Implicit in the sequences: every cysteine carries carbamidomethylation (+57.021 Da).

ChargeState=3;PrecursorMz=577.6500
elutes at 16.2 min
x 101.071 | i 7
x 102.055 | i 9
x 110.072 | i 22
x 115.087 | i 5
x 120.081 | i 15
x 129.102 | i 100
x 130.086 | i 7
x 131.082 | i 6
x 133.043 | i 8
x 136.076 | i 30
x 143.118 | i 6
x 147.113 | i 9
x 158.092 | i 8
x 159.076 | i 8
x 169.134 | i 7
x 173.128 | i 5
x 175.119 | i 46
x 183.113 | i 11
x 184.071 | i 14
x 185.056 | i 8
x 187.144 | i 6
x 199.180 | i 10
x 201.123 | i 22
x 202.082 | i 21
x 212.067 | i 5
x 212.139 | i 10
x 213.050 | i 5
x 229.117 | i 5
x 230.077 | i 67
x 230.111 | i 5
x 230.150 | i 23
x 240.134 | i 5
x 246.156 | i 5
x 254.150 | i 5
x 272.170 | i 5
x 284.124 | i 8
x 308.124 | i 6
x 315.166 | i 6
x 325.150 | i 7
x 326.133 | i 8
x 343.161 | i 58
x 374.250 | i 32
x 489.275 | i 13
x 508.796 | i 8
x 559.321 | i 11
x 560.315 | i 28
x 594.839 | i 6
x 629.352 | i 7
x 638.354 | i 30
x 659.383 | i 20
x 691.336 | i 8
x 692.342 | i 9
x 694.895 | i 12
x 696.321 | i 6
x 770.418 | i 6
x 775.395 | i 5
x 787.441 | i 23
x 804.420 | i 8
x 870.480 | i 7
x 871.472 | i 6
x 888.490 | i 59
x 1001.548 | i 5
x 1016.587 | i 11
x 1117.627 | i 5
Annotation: 175.119 = y1 +R, 374.250 = y3 +AK, 489.275 = y4 +D, 560.315 = y5 +A, 659.383 = y6 +V, 787.441 = y7 +Q, 888.490 = y8 +T, 1016.587 = y9 +K, 508.796 = y9 2+, 1117.627 = y10 +T, 559.321 = y10 2+, 594.839 = y11 2+ +A, 638.354 = y12 2+ +S, 694.895 = y13 2+ +I, 230.077 = b2 +ND, 343.161 = b3 +L, 158.092 = y1-NH3, 770.418 = y7-NH3, 870.480 = y8-H2O, 629.352 = y12-H2O 2+, 212.067 = b2-H2O, 213.050 = b2-NH3, 325.150 = b3-H2O, 326.133 = b3-NH3, 202.082 = a2, 315.166 = a3, 131.082 = SA-CO internal, 159.076 = SA internal, 173.128 = IS-CO internal, 183.113 = IS-H2O internal, 201.123 = IS internal, 212.139 = TK-H2O internal, 229.117 = DL internal, 230.150 = TK internal, 101.071 = imm(Q)
Top candidate: NDLISATKTQVADAKR (99%)
Modifications: none; Theoretical neutral mass: 1729.9323 Da; Share of listed intensity explained: 64%; Protein: Inter-alpha-trypsin inhibitor heavy chain H2 (ITIH2, P19823); Measured neutral mass: 1729.928 Da; Order taken from the database: N1-D2, A14-K15

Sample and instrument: The biological source of the sample is Homo sapiens. Sample conditions: material: PBMC culture supernatant; treatment: inflammatory stimulation plus dexamethasone; method: Q Exactive LC-MS/MS. Protease for the digest: trypsin. Fragmentation was done with HCD.